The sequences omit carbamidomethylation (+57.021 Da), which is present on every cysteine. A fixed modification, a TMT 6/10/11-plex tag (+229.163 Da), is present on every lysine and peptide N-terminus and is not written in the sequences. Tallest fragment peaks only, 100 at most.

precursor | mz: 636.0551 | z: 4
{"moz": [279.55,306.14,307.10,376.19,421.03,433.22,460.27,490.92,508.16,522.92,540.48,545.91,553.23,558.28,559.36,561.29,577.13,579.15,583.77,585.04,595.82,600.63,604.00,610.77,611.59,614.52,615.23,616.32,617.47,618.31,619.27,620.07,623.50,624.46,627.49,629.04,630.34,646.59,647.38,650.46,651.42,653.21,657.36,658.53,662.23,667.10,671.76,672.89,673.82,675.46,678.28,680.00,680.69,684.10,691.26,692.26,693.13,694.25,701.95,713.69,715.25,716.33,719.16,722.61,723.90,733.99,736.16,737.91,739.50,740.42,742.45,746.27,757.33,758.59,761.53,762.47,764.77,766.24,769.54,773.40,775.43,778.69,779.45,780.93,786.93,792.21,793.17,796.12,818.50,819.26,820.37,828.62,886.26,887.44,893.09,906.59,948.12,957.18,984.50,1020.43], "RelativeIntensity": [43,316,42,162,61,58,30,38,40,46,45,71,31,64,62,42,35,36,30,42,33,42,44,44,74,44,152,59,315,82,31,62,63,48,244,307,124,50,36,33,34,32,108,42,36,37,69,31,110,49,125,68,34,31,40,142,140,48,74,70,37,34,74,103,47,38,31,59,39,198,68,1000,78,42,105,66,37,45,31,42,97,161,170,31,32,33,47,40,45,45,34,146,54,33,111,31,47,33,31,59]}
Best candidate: ESMDTINHASQLVEQAHDMR
ID confidence: high
Competing matches: none
PTMs: only the fixed ones; Elemental formula: C101[13C]4H170N31[15N]O37S2; Mass error: -1.5 ppm; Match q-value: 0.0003; From protein: Laminin subunit alpha-4 (LAMA4, Q16363); Protein's organism: Homo sapiens; Neutral mass: 2540.191 Da
Peak annotations: 306.14: y2; 558.28: y4; 615.23: b9²⁺; 617.47: y16³⁺; 629.04: y5; 657.36: y11²⁺; 692.26: b4; 722.61: b11²⁺; 746.27: b18³⁺; 757.33: y6; 761.53: y13²⁺; 775.43: b5-H2O; 778.69: b12²⁺; 828.62: b13²⁺; 886.26: y7; 887.44: y7+i; 893.09: b14²⁺; 1020.43: b7

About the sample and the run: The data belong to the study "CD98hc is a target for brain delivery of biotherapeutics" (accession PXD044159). The sample originates from Homo sapiens. The proteins underwent trypsin digestion. The measurements used Orbitrap Fusion as the mass spectrometer and CID for fragmentation. Fragment tolerance: 0.5 m/z.